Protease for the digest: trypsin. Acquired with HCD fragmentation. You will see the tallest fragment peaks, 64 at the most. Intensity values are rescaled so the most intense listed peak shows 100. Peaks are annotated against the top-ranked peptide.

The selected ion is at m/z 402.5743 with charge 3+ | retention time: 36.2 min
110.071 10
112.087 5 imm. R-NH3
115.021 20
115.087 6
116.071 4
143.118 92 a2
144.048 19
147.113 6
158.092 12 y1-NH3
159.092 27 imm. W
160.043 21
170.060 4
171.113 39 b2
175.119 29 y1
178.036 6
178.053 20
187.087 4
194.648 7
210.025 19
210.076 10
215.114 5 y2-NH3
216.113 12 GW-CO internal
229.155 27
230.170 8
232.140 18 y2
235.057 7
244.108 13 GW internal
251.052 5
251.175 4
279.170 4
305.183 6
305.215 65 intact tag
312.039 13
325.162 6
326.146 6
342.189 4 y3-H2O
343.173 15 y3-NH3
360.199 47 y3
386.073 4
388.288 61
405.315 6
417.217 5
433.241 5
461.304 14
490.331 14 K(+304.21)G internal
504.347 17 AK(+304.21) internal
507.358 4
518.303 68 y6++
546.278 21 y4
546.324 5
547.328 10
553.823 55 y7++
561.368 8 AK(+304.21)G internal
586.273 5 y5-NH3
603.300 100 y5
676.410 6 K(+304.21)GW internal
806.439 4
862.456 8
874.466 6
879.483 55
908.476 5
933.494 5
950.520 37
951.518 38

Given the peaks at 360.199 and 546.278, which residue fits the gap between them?
The match is tryptophan (W): gap 186.079, residue mass 186.079.

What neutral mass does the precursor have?
Taking the proton mass 1.00728 off the m/z and then multiplying by 3 gives 1204.701 Da.

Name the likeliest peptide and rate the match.
VAK(+304.21)GWQGR (prob. 99%)